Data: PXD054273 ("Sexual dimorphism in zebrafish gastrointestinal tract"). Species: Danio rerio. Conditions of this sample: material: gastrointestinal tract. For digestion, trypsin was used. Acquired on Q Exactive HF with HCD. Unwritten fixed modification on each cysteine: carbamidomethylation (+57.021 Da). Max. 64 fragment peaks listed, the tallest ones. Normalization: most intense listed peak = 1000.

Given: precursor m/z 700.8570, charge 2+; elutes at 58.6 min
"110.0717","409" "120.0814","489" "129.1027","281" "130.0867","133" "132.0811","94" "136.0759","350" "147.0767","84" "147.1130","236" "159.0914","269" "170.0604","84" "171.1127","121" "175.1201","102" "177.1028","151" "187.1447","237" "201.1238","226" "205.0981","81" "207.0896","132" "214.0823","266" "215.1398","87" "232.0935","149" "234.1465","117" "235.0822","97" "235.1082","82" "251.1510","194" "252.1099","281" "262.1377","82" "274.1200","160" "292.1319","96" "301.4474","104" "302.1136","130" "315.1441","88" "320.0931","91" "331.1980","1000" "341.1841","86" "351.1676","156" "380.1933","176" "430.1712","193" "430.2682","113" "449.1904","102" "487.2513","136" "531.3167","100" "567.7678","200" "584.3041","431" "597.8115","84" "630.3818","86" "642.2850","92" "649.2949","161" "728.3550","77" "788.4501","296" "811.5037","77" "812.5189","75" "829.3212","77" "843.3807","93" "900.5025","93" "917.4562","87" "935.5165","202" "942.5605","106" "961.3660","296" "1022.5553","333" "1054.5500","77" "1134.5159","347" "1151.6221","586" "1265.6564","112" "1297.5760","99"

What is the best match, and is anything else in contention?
{"SSGFSFSAVTVPSK": 0.99}

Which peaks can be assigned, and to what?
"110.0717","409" [none] "120.0814","489" [imm(F)] "129.1027","281" [y1-H2O] "130.0867","133" [y1-NH3] "132.0811","94" [none] "136.0759","350" [none] "147.0767","84" [a2] "147.1130","236" [y1] "159.0914","269" [none] "170.0604","84" [none] "171.1127","121" [none] "175.1201","102" [none] "177.1028","151" [none] "187.1447","237" [none] "201.1238","226" [none] "205.0981","81" [none] "207.0896","132" [none] "214.0823","266" [b3-H2O] "215.1398","87" [none] "232.0935","149" [b3] "234.1465","117" [y2] "235.0822","97" [none] "235.1082","82" [none] "251.1510","194" [none] "252.1099","281" [none] "262.1377","82" [none] "274.1200","160" [internal SGF-H2O] "292.1319","96" [internal SGF] "301.4474","104" [none] "302.1136","130" [none] "315.1441","88" [none] "320.0931","91" [none] "331.1980","1000" [y3] "341.1841","86" [none] "351.1676","156" [none] "380.1933","176" [none] "430.1712","193" [none] "430.2682","113" [y4] "449.1904","102" [none] "487.2513","136" [none] "531.3167","100" [y5] "567.7678","200" [none] "584.3041","431" [none] "597.8115","84" [none] "630.3818","86" [y6] "642.2850","92" [none] "649.2949","161" [none] "728.3550","77" [none] "788.4501","296" [y8] "811.5037","77" [none] "812.5189","75" [none] "829.3212","77" [none] "843.3807","93" [none] "900.5025","93" [none] "917.4562","87" [none] "935.5165","202" [y9] "942.5605","106" [none] "961.3660","296" [none] "1022.5553","333" [y10] "1054.5500","77" [none] "1134.5159","347" [none] "1151.6221","586" [y11-H2O] "1265.6564","112" [none] "1297.5760","99" [none]

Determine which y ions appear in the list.
y1, y2, y3, y4, y5, y6, y8, y9 and y10.

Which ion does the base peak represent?
Assignment for m/z 331.1980: y3, i.e. the last 3 residues (PSK), charge 1+.

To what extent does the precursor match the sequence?
The theoretical value, m/z 700.8564, yields a relative error of +0.8 ppm.

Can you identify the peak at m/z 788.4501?
m/z 788.4501 is identified as y8, representing the last 8 residues (SAVTVPSK), charge 1+.